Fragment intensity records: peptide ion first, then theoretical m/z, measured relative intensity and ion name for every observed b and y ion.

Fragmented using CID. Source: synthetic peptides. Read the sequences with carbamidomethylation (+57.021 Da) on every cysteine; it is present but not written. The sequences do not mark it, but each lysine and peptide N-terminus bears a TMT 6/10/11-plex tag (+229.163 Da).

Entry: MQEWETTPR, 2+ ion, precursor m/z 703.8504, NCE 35
272.172 120 = y2
361.211 240 = b1
373.219 80 = y3
474.267 879 = y4
489.269 200 = b2
603.310 120 = y5
618.312 839 = b3
789.389 799 = y6
804.391 280 = b4
918.432 200 = y7
933.434 999 = b5
1034.481 200 = b6
1046.490 360 = y8
1135.529 360 = b7
1232.582 80 = b8

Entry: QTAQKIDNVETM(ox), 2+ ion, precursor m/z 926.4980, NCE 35
358.229 30 = b1
459.276 40 = b2
495.212 10 = y4
530.314 20 = b3
564.861 60 = b6^2
609.255 40 = y5
622.374 999 = b7^2
658.372 80 = b4
661.845 10 = y9^2
679.396 100 = b8^2
697.363 10 = y10^2
724.282 40 = y6
728.930 400 = b9^2
747.887 20 = y11^2
793.451 859 = b10^2
837.366 170 = y7
843.975 320 = b11^2
1015.630 40 = b5
1128.714 70 = b6
1194.624 30 = y8
1243.741 110 = b7
1322.682 10 = y9
1357.784 20 = b8
1393.719 20 = y10
1456.852 10 = b9
1494.767 20 = y11
1585.895 40 = b10

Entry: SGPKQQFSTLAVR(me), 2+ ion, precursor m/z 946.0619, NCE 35
317.202 20 = b1
330.706 50 = y6^2
359.240 40 = y3
374.224 20 = b2
471.276 20 = b3
472.324 30 = y4
542.829 30 = b6^2
573.372 50 = y5
616.364 50 = b7^2
659.880 50 = b8^2
660.404 110 = y6
710.403 260 = b9^2
759.454 190 = y11^2
766.945 420 = b10^2
787.964 320 = y12^2
802.464 999 = b11^2
807.472 60 = y7
828.534 110 = b4
851.998 689 = b12^2
935.531 60 = y8
956.593 60 = b5
1063.589 90 = y9
1084.651 70 = b6
1231.720 110 = b7
1318.752 40 = b8
1419.800 80 = b9
1420.847 30 = y10
1517.900 50 = y11
1532.884 60 = b10
1574.922 140 = y12
1603.921 60 = b11
1702.989 150 = b12

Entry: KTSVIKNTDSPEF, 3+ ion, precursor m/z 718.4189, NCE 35
388.258 68 = b3^2
392.182 114 = y3
437.792 68 = b4^2
479.214 68 = y4
494.334 45 = b5^2
587.428 250 = b1
594.241 23 = y5
672.963 227 = b6^2
688.476 45 = b2
729.984 68 = b7^2
775.508 23 = b3
780.508 45 = b8^2
838.021 999 = b9^2
874.576 23 = b4
881.538 750 = b10^2
987.660 23 = b5
994.585 136 = b12^2
1166.589 23 = y8
1279.673 23 = y9

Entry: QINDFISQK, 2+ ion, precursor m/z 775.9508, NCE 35
358.229 260 = b1
376.276 150 = y1
471.313 140 = b2
504.334 110 = y2
585.356 100 = b3
591.366 440 = y3
700.383 999 = b4
704.450 140 = y4
847.451 200 = b5
851.519 829 = y5
960.535 260 = b6
966.546 110 = y6
1047.567 80 = b7
1080.589 270 = y7
1175.626 80 = b8
1193.673 300 = y8